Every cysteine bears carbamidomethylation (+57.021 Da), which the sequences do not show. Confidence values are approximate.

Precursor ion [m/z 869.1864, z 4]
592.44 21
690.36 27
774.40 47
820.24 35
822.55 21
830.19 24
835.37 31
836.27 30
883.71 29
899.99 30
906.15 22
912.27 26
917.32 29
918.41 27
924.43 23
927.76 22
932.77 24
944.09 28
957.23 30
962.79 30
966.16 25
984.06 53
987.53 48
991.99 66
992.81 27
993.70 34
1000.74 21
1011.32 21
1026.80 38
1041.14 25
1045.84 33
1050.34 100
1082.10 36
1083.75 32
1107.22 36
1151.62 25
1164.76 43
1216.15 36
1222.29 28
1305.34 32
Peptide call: GPAVGIDLGTTYSCVGVFQHGKVEIIANDQGNR as its M+1 isotope (80%)
Neutral mass: 3472.716 Da (M+1 peak)
Marked peaks: b7-H2O 592.44 | y7 774.40 | b27³⁺ 924.43 | y18²⁺ 991.99 | y27³⁺ 993.70 | b29³⁺ or y9 1000.74 | y19²⁺ 1041.14 | y29³⁺ or b21-H2O²⁺ 1050.34 | y31³⁺ 1107.22 | y21²⁺ 1164.76

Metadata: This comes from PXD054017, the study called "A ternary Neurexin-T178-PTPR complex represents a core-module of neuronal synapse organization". Organisms in this study: Mus musculus and Rattus norvegicus. The proteins had been digested by trypsin. The method of fragmentation was CID. Fragment m/z values are accurate only to about 0.5.